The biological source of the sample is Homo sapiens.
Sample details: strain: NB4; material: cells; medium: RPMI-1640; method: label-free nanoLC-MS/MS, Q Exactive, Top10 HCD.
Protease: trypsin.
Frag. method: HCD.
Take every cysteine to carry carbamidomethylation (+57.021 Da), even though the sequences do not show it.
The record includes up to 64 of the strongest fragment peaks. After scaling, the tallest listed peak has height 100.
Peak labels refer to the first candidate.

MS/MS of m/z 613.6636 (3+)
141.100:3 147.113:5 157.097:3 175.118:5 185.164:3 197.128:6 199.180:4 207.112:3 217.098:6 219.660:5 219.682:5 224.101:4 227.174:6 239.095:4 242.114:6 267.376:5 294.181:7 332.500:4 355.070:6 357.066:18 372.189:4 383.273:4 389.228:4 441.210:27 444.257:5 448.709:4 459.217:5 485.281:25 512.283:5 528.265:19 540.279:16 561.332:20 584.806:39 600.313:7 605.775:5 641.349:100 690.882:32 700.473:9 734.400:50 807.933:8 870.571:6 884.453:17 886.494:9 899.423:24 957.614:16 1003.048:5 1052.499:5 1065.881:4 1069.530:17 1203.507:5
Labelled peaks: 175.118 [y1], 485.281 [y4], 600.313 [y5], 899.423 [y8], 528.265 [y9^2], 584.806 [y10^2], 641.349 [y11^2], 690.882 [y12^2], 734.400 [y13^2], 807.933 [y14^2], 372.189 [b3], 459.217 [b4], 207.112 [b2-18], 441.210 [b4-18], 540.279 [b5-18], 197.128 [a2], 199.180 [internal-IL-28], 227.174 [internal-IL], 383.273 [internal-ILR]
Peptide matches:
1. (pyro)-QIFSVILRPSDDNPVR 0.99
Mods: cyclisation to pyroglutamate on the N-terminus
Calculated mass: 1837.9686 Da
Intensity explained: 64%
Bond coverage: 10 of 15
Protein: DNA-directed RNA polymerase III subunit RPC1 (POLR3A, O14802)
Protein positions: 599-614
Organism: Homo sapiens
Neutral mass: 1837.969 Da